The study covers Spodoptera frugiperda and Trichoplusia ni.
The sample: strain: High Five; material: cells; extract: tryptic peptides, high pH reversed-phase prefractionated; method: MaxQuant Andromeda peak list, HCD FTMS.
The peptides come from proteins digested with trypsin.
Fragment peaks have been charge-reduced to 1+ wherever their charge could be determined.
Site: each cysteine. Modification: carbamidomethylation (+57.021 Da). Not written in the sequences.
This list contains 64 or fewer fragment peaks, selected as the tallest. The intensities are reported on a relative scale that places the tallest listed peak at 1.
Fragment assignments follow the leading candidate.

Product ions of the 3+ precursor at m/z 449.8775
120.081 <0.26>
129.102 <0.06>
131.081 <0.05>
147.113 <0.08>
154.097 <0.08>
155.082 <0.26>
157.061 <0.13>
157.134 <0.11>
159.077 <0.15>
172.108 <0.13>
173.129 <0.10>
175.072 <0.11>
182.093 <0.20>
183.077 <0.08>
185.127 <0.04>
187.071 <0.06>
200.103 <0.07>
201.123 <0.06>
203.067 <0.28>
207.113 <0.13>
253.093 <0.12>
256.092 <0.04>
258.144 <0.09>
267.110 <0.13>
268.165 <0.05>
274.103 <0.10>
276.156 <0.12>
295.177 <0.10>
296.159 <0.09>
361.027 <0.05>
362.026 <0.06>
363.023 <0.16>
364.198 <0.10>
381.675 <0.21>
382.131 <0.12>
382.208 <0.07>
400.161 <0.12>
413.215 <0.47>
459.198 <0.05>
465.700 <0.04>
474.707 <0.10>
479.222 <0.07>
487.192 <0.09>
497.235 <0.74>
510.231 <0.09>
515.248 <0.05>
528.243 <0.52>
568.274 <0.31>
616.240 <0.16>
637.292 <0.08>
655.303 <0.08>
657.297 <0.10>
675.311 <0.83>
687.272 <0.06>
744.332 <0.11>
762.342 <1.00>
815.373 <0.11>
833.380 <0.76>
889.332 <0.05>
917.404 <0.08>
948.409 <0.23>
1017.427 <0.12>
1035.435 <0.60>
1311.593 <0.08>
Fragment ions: {"147.113": "y1", "276.156": "y2", "413.215": "y3", "207.113": "y3(2+)", "528.243": "y4", "675.311": "y5", "762.342": "y6", "381.675": "y6(2+)", "833.380": "y7", "948.409": "y8", "474.707": "y8(2+)", "1035.435": "y9", "200.103": "b2", "515.248": "b5", "129.102": "y1-H2O", "258.144": "y2-H2O", "510.231": "y4-H2O", "657.297": "y5-H2O", "744.332": "y6-H2O", "815.373": "y7-H2O", "465.700": "y8-H2O(2+)", "1017.427": "y9-H2O", "182.093": "b2-H2O", "183.077": "b2-NH3", "295.177": "b3-H2O", "296.159": "b3-NH3", "382.208": "b4-H2O", "497.235": "b5-H2O", "568.274": "b6-H2O", "655.303": "b7-H2O", "917.404": "b9-H2O", "172.108": "a2", "131.081": "int AS-CO", "157.134": "int AL-CO", "159.077": "int AS", "173.129": "int LS-CO", "175.072": "int SD-CO", "185.127": "int AL", "187.071": "int DA", "201.123": "int LS", "203.067": "int SD", "253.093": "int DH", "256.092": "int SDA-H2O", "267.110": "int HE", "274.103": "int SDA", "400.161": "int FDH", "487.192": "int SFDH", "120.081": "imm. F"}
Proposed sequence: QALSDASFDHEK (99%)
Modifications: none | Formula: C57H86N16O22 | Theoretical neutral mass: 1346.6103 Da | Mass error: +0.3 ppm | Share of listed intensity explained: 86% | Backbone bonds with an ion: 10 of 11 | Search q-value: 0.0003 | Protein: T-complex protein 1 subunit beta (LOC113508363, A0A7E5X1U5) | Species: Trichoplusia ni | Neutral mass: 1346.611 Da | Order not fixed by the main ion series: Q1-A2